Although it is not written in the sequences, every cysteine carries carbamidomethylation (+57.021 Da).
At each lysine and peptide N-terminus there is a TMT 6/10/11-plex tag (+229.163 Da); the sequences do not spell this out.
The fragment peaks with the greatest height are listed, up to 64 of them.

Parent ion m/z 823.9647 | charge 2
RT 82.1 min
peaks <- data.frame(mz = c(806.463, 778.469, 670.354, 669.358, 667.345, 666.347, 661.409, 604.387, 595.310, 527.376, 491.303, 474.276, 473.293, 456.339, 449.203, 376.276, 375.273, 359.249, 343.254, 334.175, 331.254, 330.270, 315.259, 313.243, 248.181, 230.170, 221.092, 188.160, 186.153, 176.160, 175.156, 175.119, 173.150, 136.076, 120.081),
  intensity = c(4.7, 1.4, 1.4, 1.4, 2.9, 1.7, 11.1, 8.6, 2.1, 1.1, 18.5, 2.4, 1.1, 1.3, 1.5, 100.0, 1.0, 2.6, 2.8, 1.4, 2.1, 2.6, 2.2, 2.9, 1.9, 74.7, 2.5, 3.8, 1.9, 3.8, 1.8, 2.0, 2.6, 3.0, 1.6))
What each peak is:
- y1 +R, 175.119
- b1 +L, 343.254
- b2 +I, 456.339
- b3 +A, 527.376
- a1, 315.259
- imm(F), 120.081
- cleaved tag, 230.170
Proposed peptide: LIAFCEEVPALR - 65%; or ESQQNLNIDK - 5%
Different peptides fit this precursor.

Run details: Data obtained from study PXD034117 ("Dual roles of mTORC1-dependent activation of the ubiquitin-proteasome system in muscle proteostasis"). The material is from Mus musculus. Experimental condition: material: skeletal muscle. The digesting enzyme was trypsin. Measured on Q Exactive HF.